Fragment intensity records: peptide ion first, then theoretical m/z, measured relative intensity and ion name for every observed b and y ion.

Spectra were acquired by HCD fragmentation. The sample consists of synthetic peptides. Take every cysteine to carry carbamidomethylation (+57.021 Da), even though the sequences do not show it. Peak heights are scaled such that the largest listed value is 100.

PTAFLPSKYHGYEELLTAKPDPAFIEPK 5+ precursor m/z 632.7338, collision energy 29
<peaks>
Ion at 147.113, int. 3 = y1
Ion at 187.108, int. 1 = y3++
Ion at 199.108, int. 2 = b2
Ion at 244.166, int. 23 = y2
Ion at 270.145, int. 3 = b3
Ion at 317.184, int. 4 = y5++
Ion at 373.208, int. 3 = y3
Ion at 401.229, int. 3 = y7++
Ion at 417.213, int. 7 = b4
Ion at 476.270, int. 1 = y13+++
Ion at 486.292, int. 8 = y4
Ion at 507.269, int. 3 = y9++
Ion at 530.297, int. 4 = b5
Ion at 540.928, int. 5 = b14+++
Ion at 571.316, int. 4 = y10++
Ion at 578.623, int. 1 = b15+++
Ion at 600.314, int. 2 = b11++
Ion at 606.835, int. 3 = y11++
Ion at 627.350, int. 3 = b6
Ion at 633.361, int. 100 = y5
Ion at 650.000, int. 1 = b17+++
Ion at 657.359, int. 23 = y12++
Ion at 681.846, int. 1 = b12++
Ion at 704.398, int. 2 = y6
Ion at 713.901, int. 13 = y13++
Ion at 746.367, int. 3 = b13++
Ion at 770.443, int. 4 = y14++
Ion at 773.395, int. 2 = y20+++
Ion at 787.070, int. 9 = b21+++
Ion at 801.451, int. 8 = y7
Ion at 810.888, int. 19 = b14++
Ion at 819.421, int. 4 = b22+++
Ion at 834.964, int. 2 = y15++
Ion at 843.100, int. 3 = b23+++
Ion at 867.430, int. 11 = b15++
Ion at 877.455, int. 3 = y23+++
Ion at 899.485, int. 1 = y16++
Ion at 916.477, int. 2 = y8
Ion at 923.972, int. 2 = b16++
Ion at 1013.530, int. 11 = y9
</peaks>

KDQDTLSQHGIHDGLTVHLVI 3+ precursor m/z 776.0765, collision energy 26
<peaks>
Ion at 132.102, int. 11 = y1
Ion at 231.170, int. 19 = y2
Ion at 244.129, int. 14 = b2
Ion at 481.313, int. 9 = y4
Ion at 527.252, int. 12 = b9++
Ion at 555.762, int. 30 = b10++
Ion at 612.304, int. 22 = b11++
Ion at 680.834, int. 18 = b12++
Ion at 873.924, int. 18 = b16++
Ion at 916.437, int. 15 = b8
Ion at 923.458, int. 100 = b17++
Ion at 991.988, int. 39 = b18++
Ion at 1099.564, int. 13 = y20++
</peaks>

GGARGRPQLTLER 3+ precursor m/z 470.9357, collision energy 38
<peaks>
Ion at 115.050, int. 9 = b2
Ion at 175.119, int. 100 = y1
Ion at 186.087, int. 7 = b3
Ion at 278.159, int. 16 = b6++
Ion at 326.686, int. 15 = b7++
Ion at 390.715, int. 7 = b8++
Ion at 417.246, int. 17 = y3
Ion at 428.748, int. 7 = y7++
Ion at 497.781, int. 17 = b10++
Ion at 518.293, int. 45 = y4
Ion at 535.309, int. 43 = y9++
Ion at 554.323, int. 21 = b11++
Ion at 618.844, int. 28 = b12++
Ion at 631.377, int. 24 = y5
Ion at 652.364, int. 7 = b7
Ion at 759.436, int. 8 = y6
Ion at 856.489, int. 16 = y7
</peaks>

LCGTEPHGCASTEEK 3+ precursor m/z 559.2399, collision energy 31
<peaks>
Ion at 147.113, int. 15 = y1
Ion at 274.122, int. 24 = b2
Ion at 276.155, int. 8 = y2
Ion at 558.243, int. 43 = y10++
Ion at 701.799, int. 100 = y13++
Ion at 781.814, int. 70 = y14++
Ion at 881.367, int. 20 = y8
Ion at 1115.479, int. 16 = y10
</peaks>

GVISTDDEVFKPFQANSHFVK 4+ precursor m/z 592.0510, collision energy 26
<peaks>
Ion at 147.113, int. 8 = y1
Ion at 157.097, int. 37 = b2
Ion at 197.128, int. 2 = y3++
Ion at 246.181, int. 3 = y2
Ion at 270.181, int. 21 = b3
Ion at 357.213, int. 5 = b4
Ion at 393.250, int. 4 = y3
Ion at 401.714, int. 1 = y7++
Ion at 465.743, int. 2 = y8++
Ion at 530.309, int. 6 = y4
Ion at 539.277, int. 2 = y9++
Ion at 559.963, int. 1 = y14+++
Ion at 587.804, int. 31 = y10++
Ion at 598.305, int. 7 = y15+++
Ion at 617.341, int. 4 = y5
Ion at 636.648, int. 11 = y16+++
Ion at 651.851, int. 20 = y11++
Ion at 658.318, int. 2 = b18+++
Ion at 670.330, int. 50 = y17+++
Ion at 699.341, int. 100 = y18+++
Ion at 725.385, int. 63 = y12++
Ion at 731.383, int. 17 = y6
Ion at 737.036, int. 36 = y19+++
Ion at 774.920, int. 46 = y13++
Ion at 802.421, int. 14 = y7
Ion at 839.441, int. 35 = y14++
Ion at 896.954, int. 37 = y15++
Ion at 930.479, int. 2 = y8
Ion at 954.468, int. 68 = y16++
Ion at 1004.992, int. 31 = y17++
Ion at 1048.508, int. 30 = y18++
Ion at 1174.600, int. 18 = y10
</peaks>

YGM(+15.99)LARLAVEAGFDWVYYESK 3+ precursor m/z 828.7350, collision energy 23
<peaks>
Ion at 147.113, int. 16 = y1
Ion at 234.145, int. 46 = y2
Ion at 363.187, int. 30 = y3
Ion at 368.127, int. 13 = b3
Ion at 411.221, int. 15 = b7++
Ion at 446.739, int. 52 = b8++
Ion at 496.273, int. 36 = b9++
Ion at 526.251, int. 44 = y4
Ion at 560.795, int. 95 = b10++
Ion at 596.313, int. 61 = b11++
Ion at 618.782, int. 18 = y9++
Ion at 624.824, int. 56 = b12++
Ion at 682.812, int. 25 = y11++
Ion at 689.314, int. 100 = y5
Ion at 698.358, int. 20 = b13++
Ion at 755.872, int. 48 = b14++
Ion at 788.383, int. 85 = y6
Ion at 848.911, int. 29 = b15++
Ion at 892.471, int. 45 = b8
Ion at 898.445, int. 23 = b16++
Ion at 974.462, int. 62 = y7
Ion at 991.539, int. 53 = b9
Ion at 1002.497, int. 17 = y17++
Ion at 1059.039, int. 19 = y18++
Ion at 1089.489, int. 82 = y8
Ion at 1120.582, int. 34 = b10
Ion at 1132.556, int. 17 = y19++
Ion at 1191.619, int. 26 = b11
Ion at 1236.557, int. 46 = y9
Ion at 1248.641, int. 31 = b12
Ion at 1293.579, int. 70 = y10
Ion at 1364.616, int. 35 = y11
Ion at 1493.658, int. 25 = y12
Ion at 1510.736, int. 26 = b14
</peaks>

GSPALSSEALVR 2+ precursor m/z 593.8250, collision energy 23
<peaks>
Ion at 145.061, int. 3 = b2
Ion at 175.119, int. 5 = y1
Ion at 242.114, int. 2 = b3
Ion at 274.187, int. 2 = y2
Ion at 313.151, int. 9 = b4
Ion at 387.271, int. 1 = y3
Ion at 426.235, int. 12 = b5
Ion at 458.309, int. 2 = y4
Ion at 513.267, int. 4 = b6
Ion at 521.798, int. 100 = y10++
Ion at 674.383, int. 8 = y6
Ion at 729.341, int. 3 = b8
Ion at 761.415, int. 24 = y7
Ion at 800.378, int. 2 = b9
Ion at 874.499, int. 9 = y8
Ion at 945.536, int. 2 = y9
</peaks>

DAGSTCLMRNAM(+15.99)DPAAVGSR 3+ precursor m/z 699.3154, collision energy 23
<peaks>
Ion at 187.071, int. 29 = b2
Ion at 244.093, int. 23 = b3
Ion at 319.172, int. 17 = y3
Ion at 329.188, int. 35 = y7++
Ion at 331.125, int. 19 = b4
Ion at 386.701, int. 4 = y8++
Ion at 418.241, int. 5 = y4
Ion at 460.219, int. 5 = y9++
Ion at 489.278, int. 5 = y5
Ion at 495.737, int. 4 = y10++
Ion at 553.740, int. 6 = b10++
Ion at 560.315, int. 6 = y6
Ion at 589.258, int. 32 = b11++
Ion at 630.809, int. 48 = y12++
Ion at 657.368, int. 76 = y7
Ion at 662.776, int. 16 = b12++
Ion at 696.330, int. 63 = y13++
Ion at 705.287, int. 14 = b7
Ion at 720.289, int. 33 = b13++
Ion at 752.872, int. 33 = y14++
Ion at 772.395, int. 38 = y8
Ion at 804.334, int. 6 = b15++
Ion at 832.887, int. 65 = y15++
Ion at 836.328, int. 12 = b8
Ion at 883.411, int. 100 = y16++
Ion at 919.430, int. 18 = y9
Ion at 926.927, int. 22 = y17++
Ion at 955.438, int. 80 = y18++
Ion at 1439.571, int. 6 = b13
</peaks>

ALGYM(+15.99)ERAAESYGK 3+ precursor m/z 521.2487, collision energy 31
<peaks>
Ion at 147.113, int. 5 = y1
Ion at 185.128, int. 10 = b2
Ion at 204.134, int. 11 = y2
Ion at 242.150, int. 1 = b3
Ion at 367.198, int. 4 = y3
Ion at 441.227, int. 1 = y8++
Ion at 454.230, int. 6 = y4
Ion at 505.749, int. 2 = y9++
Ion at 579.266, int. 5 = y10++
Ion at 583.272, int. 2 = y5
Ion at 654.309, int. 1 = y6
Ion at 660.798, int. 7 = y11++
Ion at 681.291, int. 1 = b6
Ion at 689.309, int. 100 = y12++
Ion at 725.346, int. 2 = y7
Ion at 745.851, int. 7 = y13++
Ion at 881.448, int. 1 = y8
Ion at 1010.490, int. 1 = y9
</peaks>

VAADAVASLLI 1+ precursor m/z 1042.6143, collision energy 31
<peaks>
Ion at 171.113, int. 13 = b2
Ion at 242.150, int. 11 = b3
Ion at 245.186, int. 7 = y2
Ion at 357.177, int. 46 = b4
Ion at 428.214, int. 100 = b5
Ion at 527.282, int. 45 = b6
Ion at 598.320, int. 19 = b7
Ion at 685.352, int. 12 = b8
Ion at 798.436, int. 11 = b9
Ion at 911.520, int. 4 = b10
</peaks>

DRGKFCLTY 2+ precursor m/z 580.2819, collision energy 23
<peaks>
Ion at 182.081, int. 7 = y1
Ion at 272.135, int. 4 = b2
Ion at 283.129, int. 26 = y2
Ion at 382.679, int. 4 = b6++
Ion at 396.213, int. 3 = y3
Ion at 439.221, int. 54 = b7++
Ion at 457.252, int. 8 = b4
Ion at 489.745, int. 100 = b8++
Ion at 522.768, int. 68 = y8++
Ion at 556.244, int. 4 = y4
Ion at 604.320, int. 10 = b5
Ion at 703.312, int. 2 = y5
Ion at 764.351, int. 8 = b6
Ion at 877.435, int. 27 = b7
Ion at 888.428, int. 2 = y7
Ion at 978.483, int. 4 = b8
</peaks>